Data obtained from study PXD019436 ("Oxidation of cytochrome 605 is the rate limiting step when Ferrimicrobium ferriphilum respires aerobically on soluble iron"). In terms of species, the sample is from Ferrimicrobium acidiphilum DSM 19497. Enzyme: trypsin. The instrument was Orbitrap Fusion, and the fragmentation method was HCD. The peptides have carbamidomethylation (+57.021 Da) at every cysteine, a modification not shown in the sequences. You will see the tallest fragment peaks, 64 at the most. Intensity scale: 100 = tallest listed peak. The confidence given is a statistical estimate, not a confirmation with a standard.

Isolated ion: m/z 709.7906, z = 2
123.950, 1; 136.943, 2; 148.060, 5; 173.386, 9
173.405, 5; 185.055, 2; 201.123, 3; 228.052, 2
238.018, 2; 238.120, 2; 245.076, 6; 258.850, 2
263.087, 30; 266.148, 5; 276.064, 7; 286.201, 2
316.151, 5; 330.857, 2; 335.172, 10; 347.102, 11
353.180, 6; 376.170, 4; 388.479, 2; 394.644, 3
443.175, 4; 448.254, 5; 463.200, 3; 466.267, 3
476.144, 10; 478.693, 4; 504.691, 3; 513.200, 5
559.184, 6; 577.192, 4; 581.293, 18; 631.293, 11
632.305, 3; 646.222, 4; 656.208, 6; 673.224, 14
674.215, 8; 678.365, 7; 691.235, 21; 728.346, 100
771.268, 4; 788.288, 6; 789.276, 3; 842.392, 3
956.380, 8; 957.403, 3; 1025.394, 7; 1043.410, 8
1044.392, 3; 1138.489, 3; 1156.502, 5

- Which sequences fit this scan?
  CDAETNPPASIDE - 0.99

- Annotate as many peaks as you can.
  148.06 y1+ | 263.09 y2+ | 376.17 y3+ | 463.20 y4+ | 631.29 y6+ | 728.35 y7+ | 842.39 y8+ | 276.06 b2+ | 347.10 b3+ | 476.14 b4+ | 577.19 b5+ | 691.24 b6+ | 788.29 b7+ | 956.38 b9+ | 1043.41 b10+ | 1156.50 b11+ | 245.08 y2-H2O+ | 559.18 b5-H2O+ | 673.22 b6-H2O+ | 674.22 b6-NH3+ | 771.27 b7-NH3+ | 1025.39 b10-H2O+ | 1138.49 b11-H2O+ | 201.12 SI internal | 266.15 PPA internal | 316.15 SID internal | 353.18 PPAS internal | 466.27 PPASI internal | 581.29 PPASID internal

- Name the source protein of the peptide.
  Phage tail sheath protein (FEAC_28460, A0A0D8FR14), residues 479 to 491.